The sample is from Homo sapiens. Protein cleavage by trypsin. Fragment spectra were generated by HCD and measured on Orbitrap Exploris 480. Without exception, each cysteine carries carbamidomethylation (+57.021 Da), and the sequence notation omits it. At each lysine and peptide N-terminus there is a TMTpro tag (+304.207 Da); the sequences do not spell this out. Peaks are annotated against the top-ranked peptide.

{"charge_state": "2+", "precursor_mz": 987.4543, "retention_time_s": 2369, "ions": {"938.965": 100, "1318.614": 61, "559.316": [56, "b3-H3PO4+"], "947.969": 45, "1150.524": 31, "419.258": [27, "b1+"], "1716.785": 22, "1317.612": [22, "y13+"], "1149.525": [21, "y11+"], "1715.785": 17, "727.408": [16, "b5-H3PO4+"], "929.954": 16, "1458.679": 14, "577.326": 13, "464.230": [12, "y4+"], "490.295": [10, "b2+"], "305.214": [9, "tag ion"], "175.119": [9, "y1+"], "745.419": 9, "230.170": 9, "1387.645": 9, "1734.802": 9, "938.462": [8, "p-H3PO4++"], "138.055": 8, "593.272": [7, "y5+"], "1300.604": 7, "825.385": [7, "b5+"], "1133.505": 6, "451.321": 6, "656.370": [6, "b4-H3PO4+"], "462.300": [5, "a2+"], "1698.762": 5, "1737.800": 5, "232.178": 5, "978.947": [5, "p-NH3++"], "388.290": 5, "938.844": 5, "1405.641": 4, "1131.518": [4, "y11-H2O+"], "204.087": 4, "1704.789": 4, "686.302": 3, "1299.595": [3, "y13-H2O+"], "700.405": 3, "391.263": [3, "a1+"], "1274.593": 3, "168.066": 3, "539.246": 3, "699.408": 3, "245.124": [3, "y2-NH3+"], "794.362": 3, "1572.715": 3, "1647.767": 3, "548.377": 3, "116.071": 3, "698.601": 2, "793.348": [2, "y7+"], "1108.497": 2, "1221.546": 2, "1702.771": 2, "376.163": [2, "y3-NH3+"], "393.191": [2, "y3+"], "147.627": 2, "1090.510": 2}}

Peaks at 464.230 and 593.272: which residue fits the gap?
The interval measures 129.042 and matches glutamate (E), residue mass 129.043.

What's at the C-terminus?
That is arginine (R).

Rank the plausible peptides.
NAS[+79.9663]PAPGTTAEEAMSR
ID confidence: 99%